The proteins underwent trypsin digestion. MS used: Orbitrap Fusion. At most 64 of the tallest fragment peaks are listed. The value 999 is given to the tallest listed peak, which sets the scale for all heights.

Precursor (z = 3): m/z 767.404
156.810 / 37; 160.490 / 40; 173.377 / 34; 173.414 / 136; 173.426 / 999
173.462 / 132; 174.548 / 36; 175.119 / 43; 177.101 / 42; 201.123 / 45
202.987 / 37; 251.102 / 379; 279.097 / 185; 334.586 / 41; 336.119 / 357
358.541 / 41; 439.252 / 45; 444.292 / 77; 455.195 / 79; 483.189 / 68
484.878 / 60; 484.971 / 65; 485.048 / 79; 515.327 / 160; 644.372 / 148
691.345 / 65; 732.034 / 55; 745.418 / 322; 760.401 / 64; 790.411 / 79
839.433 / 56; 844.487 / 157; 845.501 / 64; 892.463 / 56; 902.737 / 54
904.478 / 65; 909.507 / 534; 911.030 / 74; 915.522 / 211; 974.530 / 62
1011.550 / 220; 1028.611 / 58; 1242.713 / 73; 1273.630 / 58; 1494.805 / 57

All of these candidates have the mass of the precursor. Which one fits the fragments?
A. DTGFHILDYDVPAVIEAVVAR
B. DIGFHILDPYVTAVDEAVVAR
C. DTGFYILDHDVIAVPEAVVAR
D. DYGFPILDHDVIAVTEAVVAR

The answer is D. Matched b and y ions per candidate: 4 for A, 4 for B, 4 for C and 15 for D.

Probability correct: 99%
Annotated peaks: [(175.119, "y1"), (444.292, "y4"), (515.327, "y5"), (644.372, "y6"), (745.418, "y7"), (844.487, "y8"), (915.522, "y9"), (1028.611, "y10"), (1242.713, "y12"), (1494.805, "y14"), (909.507, "y17^2"), (1011.550, "y19^2"), (279.097, "b2"), (336.119, "b3"), (483.189, "b4"), (974.530, "y18-NH3^2"), (251.102, "a2"), (455.195, "a4"), (201.123, "internal-VT"), (439.252, "internal-PILD")]